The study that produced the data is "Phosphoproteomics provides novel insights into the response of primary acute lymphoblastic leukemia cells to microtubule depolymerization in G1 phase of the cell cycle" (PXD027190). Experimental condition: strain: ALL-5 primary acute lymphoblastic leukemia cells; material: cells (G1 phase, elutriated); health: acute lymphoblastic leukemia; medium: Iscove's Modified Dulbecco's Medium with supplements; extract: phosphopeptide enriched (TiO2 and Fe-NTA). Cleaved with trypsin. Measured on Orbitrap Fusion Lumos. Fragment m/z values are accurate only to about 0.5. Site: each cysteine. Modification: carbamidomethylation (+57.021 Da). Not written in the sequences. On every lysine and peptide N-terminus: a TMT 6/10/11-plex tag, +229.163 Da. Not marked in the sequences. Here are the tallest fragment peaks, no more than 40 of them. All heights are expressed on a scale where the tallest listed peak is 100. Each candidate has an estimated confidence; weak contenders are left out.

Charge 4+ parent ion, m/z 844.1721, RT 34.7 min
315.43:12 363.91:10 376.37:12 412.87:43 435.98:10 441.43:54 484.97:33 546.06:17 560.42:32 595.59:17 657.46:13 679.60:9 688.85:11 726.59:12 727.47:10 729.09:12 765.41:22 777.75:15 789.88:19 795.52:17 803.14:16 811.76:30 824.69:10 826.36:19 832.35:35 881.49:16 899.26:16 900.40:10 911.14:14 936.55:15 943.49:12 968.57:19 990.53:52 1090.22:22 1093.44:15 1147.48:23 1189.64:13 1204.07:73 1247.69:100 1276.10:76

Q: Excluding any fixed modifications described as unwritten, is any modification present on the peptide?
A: Yes, it has phosphorylation on S20.

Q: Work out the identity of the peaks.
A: {"y1 +K": 376.37, "y3 +PS": 560.42, "y5 +PS(+79.97)": 824.69, "y5^2": 412.87, "y6 +G": 881.49, "y6^2": 441.43, "y7 +S": 968.57, "y7^2": 484.97, "y10^2 +KDI": 777.75, "y12^2 +NE": 899.26, "y20^3": 936.55, "b6": 943.49, "b7^2 +F": 546.06, "b8 +V": 1189.64, "b8^2": 595.59, "b13^2": 911.14, "b15^2 +KD": 1147.48, "b16^2 +I": 1204.07, "b18^2 +SG": 1276.10, "y5-98": 726.59, "y5-98^2": 363.91, "y7-98^2": 435.98, "b5-17": 795.52, "y4-98^2 or a1": 315.43, "y15^2 or y16-98^2": 1093.44}

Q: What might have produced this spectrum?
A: IQPEDMFVCDINEKDISGPS(+79.97)PSK, high

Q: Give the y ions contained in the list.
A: y1, y3, y5, y6, y7, y10, y12 and y20.